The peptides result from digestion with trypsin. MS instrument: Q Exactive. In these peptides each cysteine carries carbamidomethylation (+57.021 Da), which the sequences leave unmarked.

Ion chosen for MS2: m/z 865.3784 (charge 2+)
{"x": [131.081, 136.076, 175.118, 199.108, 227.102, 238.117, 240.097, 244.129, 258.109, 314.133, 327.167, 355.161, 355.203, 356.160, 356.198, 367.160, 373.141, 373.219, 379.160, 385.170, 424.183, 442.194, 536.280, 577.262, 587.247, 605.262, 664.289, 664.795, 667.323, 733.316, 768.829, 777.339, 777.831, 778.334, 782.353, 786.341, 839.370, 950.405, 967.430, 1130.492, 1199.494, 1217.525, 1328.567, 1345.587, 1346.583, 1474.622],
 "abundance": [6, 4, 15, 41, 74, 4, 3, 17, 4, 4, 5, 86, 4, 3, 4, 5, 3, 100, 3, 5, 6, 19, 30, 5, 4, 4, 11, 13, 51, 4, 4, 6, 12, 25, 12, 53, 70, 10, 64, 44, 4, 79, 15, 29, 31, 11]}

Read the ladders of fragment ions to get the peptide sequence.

Precursor neutral mass is 1728.742 Da (m/z 865.3784, charge state 2+).

The y series is read from the C-terminus and starts from water plus a proton (19.018):
y1 175.118: +156.100 = R
y3 373.219: +198.101 = maybe P + T; order not shown
y4 536.280: +163.061 = Y
y5 667.323: +131.043 = M
y6 782.353: +115.030 = D
y7 839.370: +57.017 = G
y8 967.430: +128.060 = Q
y9 1130.492: +163.062 = Y
y10 1217.525: +87.033 = S
y11 1345.587: +128.062 = Q
y12 1474.622: +129.035 = E
End of the y ladder to MH+: 255.13 = residues left unassigned

Partial sequence: [255.13]EQSYQGDMY[198.101]R.

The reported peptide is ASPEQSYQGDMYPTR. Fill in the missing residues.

255.13 = ASP (calculated 255.122)
198.101 = PT (calculated 198.100)
Calculated mass 1728.741 Da; observed 1728.742 Da.

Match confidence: near certain
Interpreted peaks: 131.08 -> a2, 136.08 -> Imm-Y, 175.12 -> y1, 199.11 -> internal PT, 227.10 -> internal PE, 238.12 -> b3-H2O, 240.10 -> internal EQ-H2O, 258.11 -> internal EQ, 314.13 -> internal SPE, 355.16 -> internal PEQ, 355.20 -> y3-H2O, 367.16 -> b4-H2O, 373.22 -> y3, 379.16 -> internal QSY, 385.17 -> b4, 442.19 -> internal SPEQ, 536.28 -> y4, 664.29 -> y11-H2O 2+, 664.80 -> y11-H2O 2+ iso1, 667.32 -> y5, 733.32 -> internal PEQSYQ, 777.34 -> y13-H2O 2+, 777.83 -> y13-NH3 2+, 782.35 -> y6, 786.34 -> y13 2+, 839.37 -> y7, 950.41 -> y8-NH3, 967.43 -> y8, 1130.49 -> y9, 1217.53 -> y10, 1328.57 -> y11-NH3, 1345.59 -> y11, 1346.58 -> y11 iso1, 1474.62 -> y12